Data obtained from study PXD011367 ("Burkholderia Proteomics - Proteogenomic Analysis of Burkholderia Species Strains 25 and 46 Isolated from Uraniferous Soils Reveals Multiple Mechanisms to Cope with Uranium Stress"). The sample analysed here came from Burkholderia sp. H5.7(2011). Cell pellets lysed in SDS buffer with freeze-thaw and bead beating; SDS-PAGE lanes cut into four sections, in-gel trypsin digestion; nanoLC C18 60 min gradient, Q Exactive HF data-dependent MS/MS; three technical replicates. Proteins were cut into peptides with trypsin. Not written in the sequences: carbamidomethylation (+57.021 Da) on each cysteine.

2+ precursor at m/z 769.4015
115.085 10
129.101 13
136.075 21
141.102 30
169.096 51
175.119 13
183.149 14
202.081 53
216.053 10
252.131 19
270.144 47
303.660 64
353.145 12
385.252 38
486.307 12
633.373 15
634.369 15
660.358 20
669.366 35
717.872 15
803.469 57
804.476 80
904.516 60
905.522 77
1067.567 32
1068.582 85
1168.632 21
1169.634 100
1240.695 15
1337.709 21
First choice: SNPATYTGLFTPIR, 99%
PTMs: none | Molecular formula: C70H108N18O21 | Calculated monoisotopic mass: 1536.7936 Da | Intensity explained: 37% | Bond coverage: 8 of 13 | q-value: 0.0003 | Measured neutral mass: 1536.788 Da
Peak identities: 904.52 y8, 803.47 y7, 202.08 b2, 270.14 internal-PAT, 385.25 y3, 136.08 immonium Y, 1168.63 y10, 660.36 y12-NH3 2+, 252.13 internal-PAT-H2O, 633.37 y5, 175.12 y1, 486.31 y4, 353.15 b4-NH3